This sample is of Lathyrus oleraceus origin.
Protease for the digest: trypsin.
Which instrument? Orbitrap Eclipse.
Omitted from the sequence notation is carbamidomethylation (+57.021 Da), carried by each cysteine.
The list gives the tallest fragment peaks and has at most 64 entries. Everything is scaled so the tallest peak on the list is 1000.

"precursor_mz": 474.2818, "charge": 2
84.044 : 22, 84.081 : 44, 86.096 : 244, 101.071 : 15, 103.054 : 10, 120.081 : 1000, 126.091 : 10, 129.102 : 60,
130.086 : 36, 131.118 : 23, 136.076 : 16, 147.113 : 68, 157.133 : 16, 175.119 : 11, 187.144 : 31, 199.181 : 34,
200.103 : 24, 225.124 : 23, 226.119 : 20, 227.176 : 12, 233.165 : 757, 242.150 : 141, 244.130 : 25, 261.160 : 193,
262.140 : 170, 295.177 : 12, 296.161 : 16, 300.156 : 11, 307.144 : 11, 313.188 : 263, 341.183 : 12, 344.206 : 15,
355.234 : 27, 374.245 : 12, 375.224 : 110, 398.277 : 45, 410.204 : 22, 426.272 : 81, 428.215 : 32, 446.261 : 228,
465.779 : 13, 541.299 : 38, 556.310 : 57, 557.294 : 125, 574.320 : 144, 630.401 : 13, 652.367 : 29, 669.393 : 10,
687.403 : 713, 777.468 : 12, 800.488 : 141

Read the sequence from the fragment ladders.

Precursor at m/z 474.2818 and 2+, hence neutral mass 946.549 Da.

y ladder, starting at 19.018 for water plus a proton, read from the C-terminus:
y1 147.113: +128.095 = K
y2 262.140: +115.027 = D
y3 375.224: +113.084 = L/I
y4 446.261: +71.037 = A
y5 574.320: +128.059 = Q
y6 687.403: +113.083 = L/I
y7 800.488: +113.085 = L/I
Subtracting the last y ion from MH+: 147.07 = F

Stepping through the b ions from the N-terminus, beginning from a proton (1.007):
b2 261.160: +260.153 = perhaps F + L/I (order unknown)
b3 374.245: +113.085 = L/I

It matches FLLQAIDK, which is 946.549 Da by calculation. These steps cannot tell L from I.

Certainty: almost certain
What each peak is: imm Q-NH3 (84.044), imm K-NH3 (84.081), imm L/I (86.096), imm Q (101.071), imm F (120.081), y1-H2O (129.102), y1-NH3 (130.086), y1 (147.113), LL-CO internal (199.181), QA internal (200.103), LL internal (227.176), a2 (233.165), LQ internal (242.150), y2-H2O (244.130), b2 (261.160), y2 (262.140), AID internal (300.156), LQA internal (313.188), y6^2+ (344.206), LLQ internal (355.234), b3 (374.245), y3 (375.224), LLQA internal (426.272), QAID internal (428.215), y4 (446.261), b5-NH3 (556.310), y5-NH3 (557.294), y5 (574.320), b6-NH3 (669.393), y6 (687.403), y7 (800.488)